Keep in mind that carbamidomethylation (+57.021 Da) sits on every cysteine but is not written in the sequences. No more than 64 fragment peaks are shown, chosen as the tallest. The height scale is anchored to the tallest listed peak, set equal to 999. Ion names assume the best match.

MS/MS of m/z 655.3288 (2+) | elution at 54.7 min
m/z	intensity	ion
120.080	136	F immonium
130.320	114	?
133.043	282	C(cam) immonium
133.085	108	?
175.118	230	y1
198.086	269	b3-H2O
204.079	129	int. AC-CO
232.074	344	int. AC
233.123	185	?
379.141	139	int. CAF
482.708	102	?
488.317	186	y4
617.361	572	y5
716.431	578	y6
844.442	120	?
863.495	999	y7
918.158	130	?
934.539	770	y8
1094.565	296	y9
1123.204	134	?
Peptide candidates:
* GSACAFVESILR | 99%
Elemental formula: C56H92N16O18S
Theoretical neutral mass: 1308.6496 Da
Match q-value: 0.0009
Species: Caenorhabditis elegans

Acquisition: organism=Caenorhabditis elegans. Recorded for this sample: material: embryos; treatment: heat stress (26 °C); extract: GFP-Trap immunoprecipitation. Digestion was done with trypsin. Instrument and fragmentation method: Orbitrap Exploris 480, HCD.